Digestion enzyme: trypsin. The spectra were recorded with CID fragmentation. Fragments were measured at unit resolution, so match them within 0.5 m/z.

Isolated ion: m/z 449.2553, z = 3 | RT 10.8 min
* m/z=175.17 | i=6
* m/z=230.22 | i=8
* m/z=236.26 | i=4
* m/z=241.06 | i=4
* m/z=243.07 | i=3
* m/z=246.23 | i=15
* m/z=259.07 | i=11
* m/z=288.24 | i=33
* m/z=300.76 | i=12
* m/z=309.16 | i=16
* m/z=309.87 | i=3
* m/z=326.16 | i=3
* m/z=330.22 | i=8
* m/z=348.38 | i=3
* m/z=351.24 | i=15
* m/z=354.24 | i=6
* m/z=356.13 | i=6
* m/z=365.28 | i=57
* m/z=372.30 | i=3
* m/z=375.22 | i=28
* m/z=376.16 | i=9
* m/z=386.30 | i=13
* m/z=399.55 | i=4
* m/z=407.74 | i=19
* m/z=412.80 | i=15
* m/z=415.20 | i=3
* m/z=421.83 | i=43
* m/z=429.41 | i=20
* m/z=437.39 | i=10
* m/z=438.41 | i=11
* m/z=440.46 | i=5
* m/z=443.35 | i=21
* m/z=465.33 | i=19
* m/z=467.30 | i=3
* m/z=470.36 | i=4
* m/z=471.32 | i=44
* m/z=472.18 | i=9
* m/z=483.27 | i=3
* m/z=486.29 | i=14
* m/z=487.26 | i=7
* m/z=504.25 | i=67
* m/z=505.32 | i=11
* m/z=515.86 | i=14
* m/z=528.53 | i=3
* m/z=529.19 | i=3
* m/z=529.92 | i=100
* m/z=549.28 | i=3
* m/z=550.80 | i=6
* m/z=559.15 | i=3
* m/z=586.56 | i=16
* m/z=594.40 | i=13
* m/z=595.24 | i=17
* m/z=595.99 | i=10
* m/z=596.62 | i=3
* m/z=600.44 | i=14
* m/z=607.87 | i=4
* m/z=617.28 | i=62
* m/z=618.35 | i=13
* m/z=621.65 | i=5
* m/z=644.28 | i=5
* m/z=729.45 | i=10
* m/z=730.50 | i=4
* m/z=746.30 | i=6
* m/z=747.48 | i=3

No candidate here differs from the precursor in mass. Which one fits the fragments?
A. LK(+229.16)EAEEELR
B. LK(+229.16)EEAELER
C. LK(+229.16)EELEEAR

Answer: C
Matched b and y ion counts: 12 for A, 13 for B and 18 for C.

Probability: 99%
Assignments: 175.17 is y1, 246.23 is y2, 309.16 is y5²⁺, 365.28 is b4²⁺, 375.22 is y3, 376.16 is y3 isotope, 412.80 is b5-H2O²⁺, 421.83 is b5²⁺, 429.41 is y7-H2O²⁺, 438.41 is y7²⁺, 471.32 is b2, 472.18 is b2 isotope, 486.29 is b6²⁺ or y4-H2O, 504.25 is y4, 505.32 is y4 isotope, 550.80 is b7²⁺, 586.56 is b8²⁺, 600.44 is b3, 617.28 is y5 or y8²⁺, 729.45 is b4, 730.50 is b4 isotope, 746.30 is y6, 747.48 is y6 isotope